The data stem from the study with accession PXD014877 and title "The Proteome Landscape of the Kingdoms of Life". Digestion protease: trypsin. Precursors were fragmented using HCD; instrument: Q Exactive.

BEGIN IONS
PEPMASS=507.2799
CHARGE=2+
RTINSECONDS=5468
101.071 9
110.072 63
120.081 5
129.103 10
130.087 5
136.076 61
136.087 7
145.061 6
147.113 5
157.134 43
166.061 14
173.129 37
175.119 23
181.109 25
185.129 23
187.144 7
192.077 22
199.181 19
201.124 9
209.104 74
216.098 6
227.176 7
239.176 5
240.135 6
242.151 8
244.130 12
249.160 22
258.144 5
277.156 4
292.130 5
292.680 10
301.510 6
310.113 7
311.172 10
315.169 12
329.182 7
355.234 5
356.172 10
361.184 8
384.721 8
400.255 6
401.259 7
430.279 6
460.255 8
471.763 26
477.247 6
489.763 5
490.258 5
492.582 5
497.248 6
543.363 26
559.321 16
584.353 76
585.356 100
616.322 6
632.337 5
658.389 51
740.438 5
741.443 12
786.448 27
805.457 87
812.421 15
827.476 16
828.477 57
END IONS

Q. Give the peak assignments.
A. 175.119 = y1, 430.279 = y4, 543.363 = y5, 658.389 = y6, 805.457 = y7, 471.763 = y8(2+), 209.104 = b2, 356.172 = b3, 181.109 = a2, 110.072 = immonium H, 120.081 = immonium F

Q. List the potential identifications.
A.
  AHFDLALAR - 99%

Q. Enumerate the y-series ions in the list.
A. y1, y4, y5, y6, y7 and y8.

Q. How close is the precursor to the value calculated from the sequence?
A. Theory gives m/z 507.2800; the error is then -0.2 ppm.

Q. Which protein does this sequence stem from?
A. HEAT repeat-containing protein 5B (HEATR5B, Q9P2D3, Homo sapiens), residues 1268 to 1276; number of other genes with the same peptide: 3.